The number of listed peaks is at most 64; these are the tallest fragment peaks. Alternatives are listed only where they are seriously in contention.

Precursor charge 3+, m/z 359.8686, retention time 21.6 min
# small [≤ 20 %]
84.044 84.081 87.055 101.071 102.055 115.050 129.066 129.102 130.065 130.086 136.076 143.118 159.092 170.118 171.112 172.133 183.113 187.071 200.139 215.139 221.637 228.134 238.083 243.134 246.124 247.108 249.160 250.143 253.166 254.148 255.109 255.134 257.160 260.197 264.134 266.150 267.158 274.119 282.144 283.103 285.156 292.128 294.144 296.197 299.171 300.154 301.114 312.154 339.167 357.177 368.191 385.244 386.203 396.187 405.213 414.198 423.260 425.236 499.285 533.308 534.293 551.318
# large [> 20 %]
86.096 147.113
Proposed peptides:
1. GGLEGIQYIK - 0.99
Modified residues: none; Chemical formula: C49H80N12O15; Monoisotopic mass: 1076.5866 Da; Precursor mass error: -2.4 ppm; Bonds covered: 8 of 9; Precursor neutral mass: 1076.584 Da; Residues the ladder does not order: none
Fragment annotation: 84.04 = E-H2O immonium | 84.08 = K-NH3 immonium | 86.10 = L/I immonium | 87.06 = a2 | 101.07 = Q immonium | 102.06 = E immonium | 115.05 = b2 | 129.10 = y1-H2O | 130.09 = y1-NH3 | 136.08 = Y immonium | 143.12 = internal-GL-CO | 147.11 = y1 | 171.11 = internal-GL | 187.07 = internal-EG | 200.14 = a3 | 215.14 = internal-LE-CO | 228.13 = b3 | 243.13 = internal-LE | 260.20 = y2 | 264.13 = internal-QY-CO | 282.14 = internal-GLE-H2O | 292.13 = internal-QY | 299.17 = internal-GIQ | 300.15 = internal-GLE | 339.17 = b4-H2O | 357.18 = b4 | 386.20 = a5 | 396.19 = b5-H2O | 405.21 = internal-IQY | 414.20 = b5 | 423.26 = y3 | 533.31 = y4-H2O | 534.29 = y4-NH3 | 551.32 = y4

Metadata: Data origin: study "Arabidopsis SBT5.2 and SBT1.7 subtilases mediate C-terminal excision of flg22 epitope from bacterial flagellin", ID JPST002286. Experimental condition: organism: Arabidopsis thaliana; strain: Columbia; material: native 2D gel piece of submerged culture medium; genotype: wild type; medium: B5 liquid medium with 1% sucrose; extract: in-gel Lys-C/trypsin digest. Digestion enzyme: trypsin. Which instrument and fragmentation? Q Exactive and HCD.